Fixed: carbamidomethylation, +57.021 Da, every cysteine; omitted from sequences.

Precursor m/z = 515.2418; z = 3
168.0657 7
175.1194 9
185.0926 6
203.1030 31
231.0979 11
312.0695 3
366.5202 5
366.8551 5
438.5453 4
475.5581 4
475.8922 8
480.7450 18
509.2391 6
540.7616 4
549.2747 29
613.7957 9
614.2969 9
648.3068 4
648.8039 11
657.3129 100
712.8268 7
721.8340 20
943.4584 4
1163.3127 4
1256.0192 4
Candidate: TESEHSGDREIQR
Est. probability: 99%
PTMs: none
Formula: C60H98N22O26
Precursor error: +0.8 ppm
Bonds covered: 6 of 12
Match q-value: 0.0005
Source protein: 26S protease regulatory subunit, putative (EHI_053020, C4M3C0)
Taxon: Entamoeba histolytica
Stretches of unproven order: S6-Q12
Identified fragments: 175.1194 = y1 +R | 480.7450 = y8++ | 549.2747 = y9++ +H | 613.7957 = y10++ +E | 657.3129 = y11++ +S | 438.5453 = y11+++ | 721.8340 = y12++ +E | 231.0979 = b2 +TE | 943.4584 = y8-NH3 | 540.7616 = y9-NH3++ | 648.3068 = y11-H2O++ | 648.8039 = y11-NH3++ | 712.8268 = y12-H2O++ | 203.1030 = a2 | 509.2391 = p-H2O+++ | 614.2969 = y10++ isotope

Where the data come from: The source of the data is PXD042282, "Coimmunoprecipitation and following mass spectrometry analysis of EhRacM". The sample analysed here came from Entamoeba histolytica HM-1:IMSS. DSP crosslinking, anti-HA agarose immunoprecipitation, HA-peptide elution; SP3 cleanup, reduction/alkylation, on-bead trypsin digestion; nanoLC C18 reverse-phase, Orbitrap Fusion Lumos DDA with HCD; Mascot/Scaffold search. Conditions of this sample: strain: HM-1:IMSS; material: trophozoites; genotype: HA-EhRacM overexpression; treatment: DSP crosslinking; medium: BIS medium; extract: anti-HA co-immunoprecipitation eluate. Proteins were proteolysed with trypsin. Recorded on Orbitrap Fusion Lumos.